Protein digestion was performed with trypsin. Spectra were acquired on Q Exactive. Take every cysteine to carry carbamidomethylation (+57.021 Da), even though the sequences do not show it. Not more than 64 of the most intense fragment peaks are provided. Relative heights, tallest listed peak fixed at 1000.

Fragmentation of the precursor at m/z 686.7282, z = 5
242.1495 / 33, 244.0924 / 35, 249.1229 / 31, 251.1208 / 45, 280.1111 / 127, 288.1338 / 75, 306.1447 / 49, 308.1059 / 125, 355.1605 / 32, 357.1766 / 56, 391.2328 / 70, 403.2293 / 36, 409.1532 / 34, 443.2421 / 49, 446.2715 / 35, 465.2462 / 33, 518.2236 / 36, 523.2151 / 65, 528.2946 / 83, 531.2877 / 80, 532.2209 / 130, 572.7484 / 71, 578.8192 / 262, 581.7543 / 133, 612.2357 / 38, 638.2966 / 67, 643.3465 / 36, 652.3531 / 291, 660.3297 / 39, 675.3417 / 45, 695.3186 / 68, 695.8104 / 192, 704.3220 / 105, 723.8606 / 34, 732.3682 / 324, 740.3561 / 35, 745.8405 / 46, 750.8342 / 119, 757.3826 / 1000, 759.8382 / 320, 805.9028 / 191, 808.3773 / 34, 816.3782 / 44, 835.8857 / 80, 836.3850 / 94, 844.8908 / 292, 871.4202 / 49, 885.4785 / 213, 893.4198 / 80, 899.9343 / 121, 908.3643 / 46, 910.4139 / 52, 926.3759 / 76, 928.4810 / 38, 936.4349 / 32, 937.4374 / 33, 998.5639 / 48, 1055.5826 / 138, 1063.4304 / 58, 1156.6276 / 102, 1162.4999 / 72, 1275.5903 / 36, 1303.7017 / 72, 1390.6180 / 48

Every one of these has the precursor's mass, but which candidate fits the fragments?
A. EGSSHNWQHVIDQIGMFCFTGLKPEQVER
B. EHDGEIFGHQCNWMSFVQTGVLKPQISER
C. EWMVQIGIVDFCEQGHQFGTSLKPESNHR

Answer: A

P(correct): 99%
Ion assignments: 757.38 is y6+, 732.37 is y12++, 759.84 is b13++, 844.89 is b15++, 652.35 is y11++, 578.82 is y10++, 885.48 is y7+, 695.81 is b12++, 805.90 is y13++, 1055.58 is y9+, 581.75 is b10++, 532.22 is b9++, 280.11 is FC-CO internal, 308.11 is FC internal, 899.93 is y15++, 750.83 is b13-H2O++, 1156.63 is y10+, 836.39 is b15-NH3++, 528.29 is y9++, 531.29 is y4+, 835.89 is b15-H2O++, 926.38 is b8+, 288.13 is FTG-H2O internal, 1162.50 is b10+, 1303.70 is y11+, 572.75 is b10-H2O++, 638.30 is b11++, 523.22 is b9-H2O++, 1063.43 is b9+, 357.18 is IDQ internal, 910.41 is b16++, 306.14 is FTG internal, 871.42 is y14++, 443.24 is y7++, 998.56 is y8+, 1390.62 is b12+, 908.36 is b8-H2O+, 816.38 is b14++, 660.33 is y5+, 612.24 is b6+, 403.23 is y3+, 1275.59 is b11+, 643.35 is y11-H2O++, 244.09 is DQ internal, 740.36 is y6-NH3+, 409.15 is CFT internal, 723.86 is y12-NH3++, 242.15 is QI internal, 465.25 is HVID internal, 355.16 is PEQ internal, 249.12 is FT internal